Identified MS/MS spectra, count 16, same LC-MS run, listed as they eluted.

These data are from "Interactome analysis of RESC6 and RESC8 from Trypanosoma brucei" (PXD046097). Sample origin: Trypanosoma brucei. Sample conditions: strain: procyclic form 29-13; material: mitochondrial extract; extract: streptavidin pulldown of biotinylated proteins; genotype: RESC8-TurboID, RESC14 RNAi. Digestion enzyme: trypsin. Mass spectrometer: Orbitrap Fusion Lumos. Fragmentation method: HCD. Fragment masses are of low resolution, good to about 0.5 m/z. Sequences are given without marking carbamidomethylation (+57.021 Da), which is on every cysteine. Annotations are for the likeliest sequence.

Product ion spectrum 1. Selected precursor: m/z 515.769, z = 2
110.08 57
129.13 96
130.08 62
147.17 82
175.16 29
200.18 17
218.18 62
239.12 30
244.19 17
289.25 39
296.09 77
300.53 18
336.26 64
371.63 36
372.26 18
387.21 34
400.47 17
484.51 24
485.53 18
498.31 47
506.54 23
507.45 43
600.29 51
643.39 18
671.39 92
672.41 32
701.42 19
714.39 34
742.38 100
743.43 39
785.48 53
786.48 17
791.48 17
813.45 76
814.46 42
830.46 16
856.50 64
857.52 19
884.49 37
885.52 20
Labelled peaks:
- 147.17: y1 +K
- 218.18: y2 +A
- 289.25: y3 +A
- 387.21: b3 +RDD
- 600.29: b6 +AAA
- 671.39: b7 +A
- 336.26: b7(2+)
- 742.38: b8 +A
- 813.45: b9 +A
- 884.49: b10 +A
- 200.18: y2-H2O
- 129.13: a1
- 244.19: a2
- 643.39: a7
- 672.41: b7 iso1
- 743.43: b8 iso1
- 814.46: b9 iso1
- 885.52: b10 iso1
Leading candidate: RDDAAAAAAAK (0.99)
Modified residues: none; Theoretical neutral mass: 1029.5203 Da

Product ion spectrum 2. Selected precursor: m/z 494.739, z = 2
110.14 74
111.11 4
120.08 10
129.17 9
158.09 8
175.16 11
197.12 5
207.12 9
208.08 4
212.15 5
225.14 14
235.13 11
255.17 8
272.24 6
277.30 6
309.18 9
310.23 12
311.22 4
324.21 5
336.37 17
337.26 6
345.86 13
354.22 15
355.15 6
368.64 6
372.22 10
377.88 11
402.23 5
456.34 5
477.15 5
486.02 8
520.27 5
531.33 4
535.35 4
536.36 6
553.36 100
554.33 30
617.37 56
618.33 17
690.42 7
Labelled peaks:
- 175.16: y1 +R
- 272.24: y2 +P
- 520.27: y4 +TM[+15.9949]
- 617.37: y5 +P
- 309.18: y5(2+)
- 377.88: y6(2+) +H
- 235.13: b2 +FS
- 372.22: b3 +H
- 158.09: y1-NH3
- 255.17: y2-NH3
- 402.23: y3-NH3
- 354.22: b3-H2O
- 207.12: a2
- 486.02: p-H2O(2+)
- 110.14: imm. H
- 618.33: y5 iso1
Leading candidate: FSHPTM[+15.9949]PR (0.99)
Modified residues: oxidation on M6; Theoretical neutral mass: 987.4596 Da

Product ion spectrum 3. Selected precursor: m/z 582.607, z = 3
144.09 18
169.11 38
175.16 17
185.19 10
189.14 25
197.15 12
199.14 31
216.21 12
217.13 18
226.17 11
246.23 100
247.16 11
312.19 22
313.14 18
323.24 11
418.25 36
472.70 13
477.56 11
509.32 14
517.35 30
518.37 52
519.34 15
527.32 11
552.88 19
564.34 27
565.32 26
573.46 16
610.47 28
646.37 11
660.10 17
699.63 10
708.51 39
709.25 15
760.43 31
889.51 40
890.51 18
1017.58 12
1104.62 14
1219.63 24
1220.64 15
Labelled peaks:
- 175.16: y1 +R
- 246.23: y2 +A
- 418.25: y4 +GD
- 517.35: y5 +V
- 646.37: y6 +E
- 760.43: y7 +N
- 889.51: y8 +E
- 1017.58: y9 +K
- 1104.62: y10 +S
- 552.88: y10(2+)
- 1219.63: y11 +D
- 610.47: y11(2+)
- 660.10: y12(2+) +V
- 708.51: y13(2+) +P
- 472.70: y13(3+)
- 217.13: b2 +DT
- 527.32: b5 +NPV
- 699.63: y13-H2O(2+)
- 199.14: b2-H2O
- 189.14: a2
- 509.32: y9(2+) or b5-H2O
- 890.51: y8 iso1
- 1220.64: y11 iso1
Leading candidate: DTNPVDSKENEVGDAR (0.99)
Modified residues: none; Theoretical neutral mass: 1744.7864 Da

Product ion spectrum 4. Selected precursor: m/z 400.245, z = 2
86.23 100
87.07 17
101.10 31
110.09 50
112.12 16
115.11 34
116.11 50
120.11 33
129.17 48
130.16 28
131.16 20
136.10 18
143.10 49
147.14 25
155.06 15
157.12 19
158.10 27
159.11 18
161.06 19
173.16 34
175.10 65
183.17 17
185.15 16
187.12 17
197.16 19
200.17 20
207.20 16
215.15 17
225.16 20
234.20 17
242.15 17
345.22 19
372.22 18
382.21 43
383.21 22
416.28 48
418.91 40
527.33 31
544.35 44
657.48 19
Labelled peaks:
- 175.10: y1 +R
- 345.22: y3 +GL
- 416.28: y4 +A
- 544.35: y5 +Q
- 657.48: y6 +L
- 143.10: b2 +AA
- 157.12: y1-H2O
- 158.10: y1-NH3
- 115.11: a2
- 86.23: imm. L/I
Leading candidate: AALQAGLR (0.99)
Modified residues: none; Theoretical neutral mass: 798.4712 Da

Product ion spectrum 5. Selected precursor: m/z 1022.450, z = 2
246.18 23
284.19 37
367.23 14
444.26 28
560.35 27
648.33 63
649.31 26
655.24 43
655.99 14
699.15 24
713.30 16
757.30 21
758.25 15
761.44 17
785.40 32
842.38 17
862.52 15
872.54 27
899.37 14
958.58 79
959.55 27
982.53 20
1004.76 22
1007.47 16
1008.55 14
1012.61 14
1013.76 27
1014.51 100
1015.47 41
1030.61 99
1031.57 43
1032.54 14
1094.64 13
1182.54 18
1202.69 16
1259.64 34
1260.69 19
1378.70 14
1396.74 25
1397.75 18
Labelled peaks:
- 761.44: y6
- 862.52: y7 +T
- 1030.61: y9 +PA
- 1202.69: y11 +GD
- 1259.64: y12 +G
- 1396.74: y13 +H
- 785.40: b7
- 842.38: b8 +G
- 899.37: b9 +G
- 1014.51: b10 +D
- 1182.54: b12 +PA
- 1012.61: y9-H2O
- 757.30: a7
- 284.19: y2 or b3-H2O
- 444.26: y3 or b4-H2O
- 648.33: y5 or b6
- 699.15: y13(2+) or b14(2+)
- 1378.70: b14-H2O or y13-H2O
- 1013.76: p-H2O(2+)
- 1015.47: b10 iso1
- 1031.57: y9 iso1
- 1260.69: y12 iso1
- 1397.75: y13 iso1
Leading candidate: MGICGEHGGDPATIGFCHK (0.99)
Modified residues: only the fixed ones; Theoretical neutral mass: 2042.8761 Da

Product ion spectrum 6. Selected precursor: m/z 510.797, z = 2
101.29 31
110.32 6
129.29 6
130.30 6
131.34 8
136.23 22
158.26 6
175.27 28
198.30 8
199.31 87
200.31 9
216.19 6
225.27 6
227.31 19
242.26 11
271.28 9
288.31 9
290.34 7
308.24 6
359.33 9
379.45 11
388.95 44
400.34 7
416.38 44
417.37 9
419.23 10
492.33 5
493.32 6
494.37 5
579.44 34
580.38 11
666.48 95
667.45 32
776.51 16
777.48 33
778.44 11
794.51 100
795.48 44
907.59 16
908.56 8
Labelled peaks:
- 175.27: y1 +R
- 288.31: y2 +L
- 359.33: y3 +A
- 416.38: y4 +G
- 579.44: y5 +Y
- 290.34: y5(2+)
- 666.48: y6 +S
- 794.51: y7 +Q
- 907.59: y8 +L
- 227.31: b2 +LL
- 158.26: y1-NH3
- 271.28: y2-NH3
- 776.51: y7-H2O
- 777.48: y7-NH3
- 388.95: y7-H2O(2+)
- 199.31: a2
- 136.23: imm. Y
- 417.37: y4 iso1
- 580.38: y5 iso1
- 667.45: y6 iso1
- 778.44: y7-NH3 iso1
- 795.48: y7 iso1
- 908.56: y8 iso1
Leading candidate: LLQSYGALR (0.99)
Modified residues: none; Theoretical neutral mass: 1019.5764 Da

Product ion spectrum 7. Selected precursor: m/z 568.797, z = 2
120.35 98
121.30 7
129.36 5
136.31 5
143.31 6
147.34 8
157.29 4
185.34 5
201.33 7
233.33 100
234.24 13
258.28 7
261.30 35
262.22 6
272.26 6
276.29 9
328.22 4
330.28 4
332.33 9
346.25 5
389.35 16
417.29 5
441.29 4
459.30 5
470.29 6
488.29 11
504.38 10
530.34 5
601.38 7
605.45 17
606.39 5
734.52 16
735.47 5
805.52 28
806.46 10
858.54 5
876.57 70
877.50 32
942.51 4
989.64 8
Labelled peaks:
- 147.34: y1 +K
- 276.29: y2 +E
- 389.35: y3 +L
- 504.38: y4 +D
- 605.45: y5 +T
- 734.52: y6 +E
- 805.52: y7 +A
- 876.57: y8 +A
- 989.64: y9 +L
- 261.30: b2 +FL
- 332.33: b3 +A
- 129.36: y1-H2O
- 258.28: y2-H2O
- 858.54: y8-H2O
- 233.33: a2
- 606.39: y5 iso1
- 735.47: y6 iso1
- 806.46: y7 iso1
- 877.50: y8 iso1
Leading candidate: FLAAETDLEK (0.99)
Modified residues: none; Theoretical neutral mass: 1135.5761 Da

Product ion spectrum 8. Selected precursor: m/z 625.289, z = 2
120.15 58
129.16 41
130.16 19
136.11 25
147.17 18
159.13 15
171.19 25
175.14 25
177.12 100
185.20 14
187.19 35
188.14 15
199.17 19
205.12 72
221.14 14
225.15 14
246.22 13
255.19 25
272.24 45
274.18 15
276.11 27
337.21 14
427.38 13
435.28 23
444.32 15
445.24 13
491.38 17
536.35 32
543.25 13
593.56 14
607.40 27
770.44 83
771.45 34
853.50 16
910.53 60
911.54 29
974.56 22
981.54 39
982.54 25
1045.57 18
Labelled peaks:
- 175.14: y1 +R
- 272.24: y2 +P
- 435.28: y3 +Y
- 536.35: y4 +T
- 770.44: y6 +FS
- 974.56: y8 +GM[+15.9949]
- 1045.57: y9 +A
- 205.12: b2 +GF
- 276.11: b3 +A
- 255.19: y2-NH3
- 187.19: b2-H2O
- 177.12: a2
- 120.15: imm. F
- 136.11: imm. Y
- 771.45: y6 iso1
Leading candidate: GFAGM[+15.9949]FSTYPR (0.99)
Modified residues: oxidation on M5; Theoretical neutral mass: 1248.5597 Da

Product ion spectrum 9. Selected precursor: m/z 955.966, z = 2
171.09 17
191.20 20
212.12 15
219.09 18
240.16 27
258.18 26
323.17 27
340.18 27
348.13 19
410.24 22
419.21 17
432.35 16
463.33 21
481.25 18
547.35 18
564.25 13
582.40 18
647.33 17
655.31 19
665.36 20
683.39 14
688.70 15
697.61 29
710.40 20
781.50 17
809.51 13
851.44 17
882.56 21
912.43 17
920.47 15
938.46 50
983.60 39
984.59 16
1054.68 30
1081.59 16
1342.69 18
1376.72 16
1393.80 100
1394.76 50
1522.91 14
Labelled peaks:
- 432.35: y4
- 547.35: y5 +D
- 710.40: y6 +Y
- 781.50: y7 +A
- 882.56: y8 +T
- 983.60: y9 +T
- 1054.68: y10 +A
- 1393.80: y13 +PNQ
- 697.61: y13(2+)
- 1522.91: y14 +E
- 920.47: y17(2+) +VSM
- 171.09: b2 +AV
- 258.18: b3 +S
- 1376.72: y13-NH3
- 240.16: b3-H2O
- 984.59: y9 iso1
- 1394.76: y13 iso1
Leading candidate: AVSMEPNQATTAYDLTAK (0.99)
Modified residues: none; Theoretical neutral mass: 1909.9091 Da

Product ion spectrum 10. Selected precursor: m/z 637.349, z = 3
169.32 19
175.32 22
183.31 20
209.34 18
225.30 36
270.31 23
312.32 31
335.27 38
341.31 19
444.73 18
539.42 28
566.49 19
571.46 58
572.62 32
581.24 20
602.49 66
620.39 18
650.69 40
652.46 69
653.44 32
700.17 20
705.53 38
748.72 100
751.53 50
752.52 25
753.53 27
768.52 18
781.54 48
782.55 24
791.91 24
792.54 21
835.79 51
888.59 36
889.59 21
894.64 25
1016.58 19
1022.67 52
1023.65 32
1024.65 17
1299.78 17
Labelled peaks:
- 175.32: y1 +R
- 539.42: y4 +SYN
- 270.31: y4(2+)
- 652.46: y5 +I
- 751.53: y6 +V
- 888.59: y7 +H
- 1016.58: y8 +Q
- 566.49: y14(3+)
- 571.46: b5
- 781.54: b7 +PI
- 894.64: b8 +L
- 1022.67: b9 +Q
- 753.53: a7
- 653.44: y5 iso1
- 752.52: y6 iso1
- 782.55: b7 iso1
- 889.59: y7 iso1
- 1023.65: b9 iso1
Leading candidate: RGEVEPILQHVISYNR (0.99)
Modified residues: none; Theoretical neutral mass: 1909.0170 Da

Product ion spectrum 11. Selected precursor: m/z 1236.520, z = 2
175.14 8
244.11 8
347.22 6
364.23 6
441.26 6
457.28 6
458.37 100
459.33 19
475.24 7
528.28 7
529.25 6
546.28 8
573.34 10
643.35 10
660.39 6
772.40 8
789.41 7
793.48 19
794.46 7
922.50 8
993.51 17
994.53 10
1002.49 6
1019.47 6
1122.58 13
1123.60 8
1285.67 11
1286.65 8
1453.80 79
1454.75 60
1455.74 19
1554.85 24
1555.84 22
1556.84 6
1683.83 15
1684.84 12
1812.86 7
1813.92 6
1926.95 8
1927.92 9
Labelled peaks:
- 175.14: y1 +R
- 458.37: y3 +PW
- 573.34: y4 +D
- 793.48: y6 +GY
- 922.50: y7 +E
- 993.51: y8 +A
- 1122.58: y9 +E
- 1285.67: y10 +Y
- 1453.80: y12 +PA
- 1554.85: y13 +T
- 1683.83: y14 +E
- 1812.86: y15 +E
- 1926.95: y16 +N
- 347.22: b4
- 475.24: b5 +Q
- 546.28: b6 +A
- 660.39: b7 +N
- 789.41: b8 +E
- 1019.47: b10 +ET
- 441.26: y3-NH3
- 457.28: b5-H2O
- 528.28: b6-H2O
- 643.35: b7-NH3
- 772.40: b8-NH3
- 1002.49: b10-NH3
- 459.33: y3 iso1
- 794.46: y6 iso1
- 994.53: y8 iso1
- 1123.60: y9 iso1
- 1286.65: y10 iso1
- 1454.75: y12 iso1
- 1555.84: y13 iso1
- 1684.84: y14 iso1
- 1813.92: y15 iso1
- 1927.92: y16 iso1
Leading candidate: SGSDQANEETPAYEAEGYDPWR (0.99)
Modified residues: none; Theoretical neutral mass: 2471.0149 Da

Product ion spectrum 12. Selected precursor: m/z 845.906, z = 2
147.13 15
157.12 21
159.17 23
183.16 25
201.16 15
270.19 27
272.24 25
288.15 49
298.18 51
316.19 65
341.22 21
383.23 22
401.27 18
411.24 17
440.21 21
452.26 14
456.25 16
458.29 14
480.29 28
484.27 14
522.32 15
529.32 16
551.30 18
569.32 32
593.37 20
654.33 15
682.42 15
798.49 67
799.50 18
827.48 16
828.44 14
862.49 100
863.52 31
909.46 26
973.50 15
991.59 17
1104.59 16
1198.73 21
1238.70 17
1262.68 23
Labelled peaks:
- 147.13: y1 +K
- 522.32: y4 +VEM[+15.9949]
- 593.37: y5 +A
- 383.23: y7(2+) +GD
- 862.49: y8 +P
- 991.59: y9 +E
- 1104.59: y10 +L
- 1262.68: y12 +SA
- 316.19: b2 +EW
- 973.50: y9-H2O
- 298.18: b2-H2O
- 411.24: b3-H2O
- 569.32: b5-H2O
- 682.42: b6-H2O
- 288.15: a2
- 401.27: a3
- 159.17: imm. W
- 863.52: y8 iso1
Leading candidate: EWISALEPGDAVEM[+15.9949]K (0.99)
Modified residues: oxidation on M14; Theoretical neutral mass: 1689.7920 Da

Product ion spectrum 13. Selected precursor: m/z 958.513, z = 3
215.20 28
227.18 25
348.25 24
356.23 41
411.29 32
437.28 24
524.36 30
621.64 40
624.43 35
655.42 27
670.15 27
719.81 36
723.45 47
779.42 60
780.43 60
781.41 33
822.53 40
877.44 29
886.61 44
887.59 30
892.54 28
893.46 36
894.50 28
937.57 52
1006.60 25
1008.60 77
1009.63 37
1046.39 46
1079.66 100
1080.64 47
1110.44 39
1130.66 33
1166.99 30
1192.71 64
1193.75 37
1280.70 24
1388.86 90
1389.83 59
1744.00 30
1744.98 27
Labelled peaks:
- 624.43: y5
- 723.45: y6 +V
- 822.53: y7 +V
- 937.57: y8 +D
- 1008.60: y9 +A
- 1079.66: y10 +A
- 1192.71: y11 +L
- 1388.86: y13 +PV
- 1744.00: y16 +PEE
- 1046.39: y19(2+) +PLH
- 1110.44: y20(2+) +K
- 1166.99: y21(2+) +L
- 877.44: y24(3+) +PSL
- 215.20: b4(2+)
- 655.42: b6 +LL
- 1130.66: b10
- 356.23: y3-H2O
- 227.18: b2-H2O
- 524.36: b5-H2O
- 670.15: b12-H2O(2+)
- 1009.63: y9 iso1
- 1080.64: y10 iso1
- 1193.75: y11 iso1
- 1389.83: y13 iso1
- 1744.98: y16 iso1
Leading candidate: EDPSLLKPLHPEEPVLAADVVYSAQR (0.90)
Modified residues: none; Theoretical neutral mass: 2872.4971 Da

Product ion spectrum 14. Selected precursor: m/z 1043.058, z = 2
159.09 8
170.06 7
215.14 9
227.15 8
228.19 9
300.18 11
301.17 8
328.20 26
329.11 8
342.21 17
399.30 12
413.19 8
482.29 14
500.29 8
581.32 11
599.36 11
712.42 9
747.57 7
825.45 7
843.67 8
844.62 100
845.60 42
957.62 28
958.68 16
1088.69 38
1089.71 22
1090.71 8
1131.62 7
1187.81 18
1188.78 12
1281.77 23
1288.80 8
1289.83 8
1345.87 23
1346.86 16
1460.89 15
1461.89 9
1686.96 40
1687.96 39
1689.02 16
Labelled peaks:
- 747.57: y7
- 844.62: y8 +P
- 957.62: y9 +L
- 1088.69: y10 +M
- 1187.81: y11 +V
- 1288.80: y12 +T
- 1345.87: y13 +G
- 1460.89: y14 +D
- 1686.96: y16 +PE
- 215.14: b2 +VD
- 328.20: b3 +I
- 399.30: b4 +A
- 300.18: a3
- 712.42: a7
- 845.60: y8 iso1
- 958.68: y9 iso1
- 1089.71: y10 iso1
- 1188.78: y11 iso1
- 1289.83: y12 iso1
- 1346.86: y13 iso1
- 1461.89: y14 iso1
- 1687.96: y16 iso1
Leading candidate: VDIAPEDGTVMLPGSITITR (0.99)
Modified residues: none; Theoretical neutral mass: 2084.0824 Da

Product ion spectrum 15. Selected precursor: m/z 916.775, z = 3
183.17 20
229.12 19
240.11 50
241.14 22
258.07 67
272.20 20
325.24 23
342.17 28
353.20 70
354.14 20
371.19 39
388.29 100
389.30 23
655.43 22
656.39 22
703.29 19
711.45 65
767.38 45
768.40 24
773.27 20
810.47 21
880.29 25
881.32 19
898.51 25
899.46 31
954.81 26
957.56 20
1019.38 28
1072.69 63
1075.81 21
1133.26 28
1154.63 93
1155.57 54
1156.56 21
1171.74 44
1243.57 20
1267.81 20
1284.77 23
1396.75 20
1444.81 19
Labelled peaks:
- 388.29: y4
- 1154.63: y11
- 1267.81: y12 +I
- 1396.75: y13 +E
- 954.81: y17(2+)
- 1019.38: y18(2+) +E
- 1075.81: y19(2+) +L
- 1133.26: y20(2+) +D
- 258.07: b2 +EQ
- 371.19: b3 +L
- 240.11: b2-H2O
- 353.20: b3-H2O
- 354.14: b3-H2O iso1
- 389.30: y4 iso1
- 1155.57: y11 iso1
Leading candidate: EQLLDLENYSFEIPDRPEGDPSGK (0.90)
Modified residues: none; Theoretical neutral mass: 2747.2926 Da

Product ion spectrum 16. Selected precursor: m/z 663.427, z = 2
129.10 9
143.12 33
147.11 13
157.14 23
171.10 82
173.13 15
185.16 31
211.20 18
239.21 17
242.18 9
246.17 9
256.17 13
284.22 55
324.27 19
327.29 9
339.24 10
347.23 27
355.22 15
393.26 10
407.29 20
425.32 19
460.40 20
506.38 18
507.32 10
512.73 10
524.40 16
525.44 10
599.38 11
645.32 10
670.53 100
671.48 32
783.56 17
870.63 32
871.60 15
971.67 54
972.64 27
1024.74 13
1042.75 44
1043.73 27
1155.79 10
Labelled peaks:
- 147.11: y1 +K
- 246.17: y2 +V
- 347.23: y3 +T
- 460.40: y4 +L
- 670.53: y6 +PL
- 783.56: y7 +L
- 870.63: y8 +S
- 971.67: y9 +T
- 1042.75: y10 +A
- 1155.79: y11 +L
- 171.10: b2 +VA
- 284.22: b3 +L
- 355.22: b4 +A
- 129.10: y1-H2O
- 1024.74: y10-H2O
- 143.12: a2
- 256.17: a3
- 327.29: a4
- 671.48: y6 iso1
- 871.60: y8 iso1
- 972.64: y9 iso1
- 1043.73: y10 iso1
Leading candidate: VALATSLPLLTVK (0.99)
Modified residues: none; Theoretical neutral mass: 1324.8330 Da